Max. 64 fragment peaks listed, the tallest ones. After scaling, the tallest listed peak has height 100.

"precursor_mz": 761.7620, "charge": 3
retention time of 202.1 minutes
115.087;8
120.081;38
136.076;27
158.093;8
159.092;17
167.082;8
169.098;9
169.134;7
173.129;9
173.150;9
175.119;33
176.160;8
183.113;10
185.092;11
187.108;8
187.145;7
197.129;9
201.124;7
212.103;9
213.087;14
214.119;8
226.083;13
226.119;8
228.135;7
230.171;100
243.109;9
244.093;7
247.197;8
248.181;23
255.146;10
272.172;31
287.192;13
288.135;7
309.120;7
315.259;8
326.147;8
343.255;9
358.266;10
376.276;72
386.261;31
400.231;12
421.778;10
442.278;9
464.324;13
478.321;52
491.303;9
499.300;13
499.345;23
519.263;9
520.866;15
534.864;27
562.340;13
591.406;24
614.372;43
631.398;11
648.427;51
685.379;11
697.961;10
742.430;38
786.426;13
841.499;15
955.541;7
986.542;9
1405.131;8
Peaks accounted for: y1-NH3 = 158.093; Imm-W = 159.092; y1 = 175.119; whole tag = 230.171; y2-NH3 = 255.146; y2 = 272.172; b1 = 287.192; a2 = 358.266; b2 = 386.261; y3 = 400.231; y4 = 499.300; b3 = 499.345; b4 = 614.372; y5 = 685.379; b5 = 742.430; y6 = 786.426; b6 = 841.499; b7 = 955.541; y8 = 986.542
Hits:
#1 [TMT6plex]-GVIDQVNQTLTVTWVQPR (99%)
Intensity explained: 40%
Bonds covered: 14 of 17
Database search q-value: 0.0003
Order taken from the database: Q8-L10, T11-V12

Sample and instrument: Taxonomy: Emiliania huxleyi. Proteins were cut into peptides with trypsin. Spectra were acquired by HCD fragmentation; the instrument was Q Exactive HF.